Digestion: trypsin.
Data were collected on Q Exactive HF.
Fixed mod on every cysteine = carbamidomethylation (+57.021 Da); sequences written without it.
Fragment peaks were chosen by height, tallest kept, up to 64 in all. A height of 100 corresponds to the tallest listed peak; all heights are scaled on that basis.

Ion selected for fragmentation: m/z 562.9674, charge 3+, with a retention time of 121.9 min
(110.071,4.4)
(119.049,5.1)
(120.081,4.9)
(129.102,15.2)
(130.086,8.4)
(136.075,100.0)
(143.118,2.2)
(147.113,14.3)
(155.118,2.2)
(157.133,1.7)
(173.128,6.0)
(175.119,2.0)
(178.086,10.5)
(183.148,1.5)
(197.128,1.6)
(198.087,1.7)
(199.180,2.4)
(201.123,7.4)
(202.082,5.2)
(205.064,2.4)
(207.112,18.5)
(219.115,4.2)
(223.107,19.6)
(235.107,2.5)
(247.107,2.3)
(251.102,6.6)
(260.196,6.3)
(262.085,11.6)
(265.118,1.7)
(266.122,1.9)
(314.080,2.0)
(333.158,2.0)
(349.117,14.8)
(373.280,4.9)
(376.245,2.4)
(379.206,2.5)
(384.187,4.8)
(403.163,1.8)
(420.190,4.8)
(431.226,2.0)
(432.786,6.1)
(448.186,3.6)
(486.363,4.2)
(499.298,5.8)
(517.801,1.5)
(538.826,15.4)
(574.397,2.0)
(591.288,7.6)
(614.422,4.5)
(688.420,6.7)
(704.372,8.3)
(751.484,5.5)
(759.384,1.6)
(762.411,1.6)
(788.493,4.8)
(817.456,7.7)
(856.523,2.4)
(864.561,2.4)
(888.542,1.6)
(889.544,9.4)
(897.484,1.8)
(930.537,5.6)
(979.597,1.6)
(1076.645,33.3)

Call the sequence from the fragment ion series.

The precursor has m/z 562.9674 and charge 3+, which gives a neutral mass of 1685.880 Da.

Series: y; read from: C-terminus; start: water plus a proton (19.018):
y1 147.113: +128.095 = K
y2 260.196: +113.083 = L/I
y3 373.280: +113.084 = L/I
y4 486.363: +113.083 = L/I
y5 614.422: +128.059 = Q
y6 751.484: +137.062 = H
y7 864.561: +113.077 = L/I
y8 979.597: +115.036 = D
y9 1076.645: +97.048 = P
Step from the final y ion to the whole peptide (MH+): 610.24 = a gap (residues unknown)

These singly charged ions give only part of the sequence: {610.24}PDLHQLLLK. Read L as L or I.

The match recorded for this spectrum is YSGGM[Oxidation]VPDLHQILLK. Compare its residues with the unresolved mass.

Gap 610.24 -> YSGGM[Oxidation]V (610.242)
Whole peptide: calculated 1685.881 Da, measured 1685.880.

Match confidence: 99%
Fragment matches:
H immonium: 110.071
y1-H2O: 129.102
y1-NH3: 130.086
Y immonium: 136.075
y1: 147.113
internal VP: 197.128
internal SGG: 202.082
internal GM[Oxidation]: 205.064
a2: 223.107
b2: 251.102
y2: 260.196
internal GGM[Oxidation]: 262.085
internal HQ: 266.122
internal SGGM[Oxidation]: 349.117
y3: 373.280
y6(2+): 376.245
internal LHQ: 379.206
y7(2+): 432.786
y4: 486.363
y9(2+): 538.826
internal PDLHQ: 591.288
y5: 614.422
internal PDLHQI: 704.372
y6: 751.484
y14(2+): 762.411
y7: 864.561
y8: 979.597
y9: 1076.645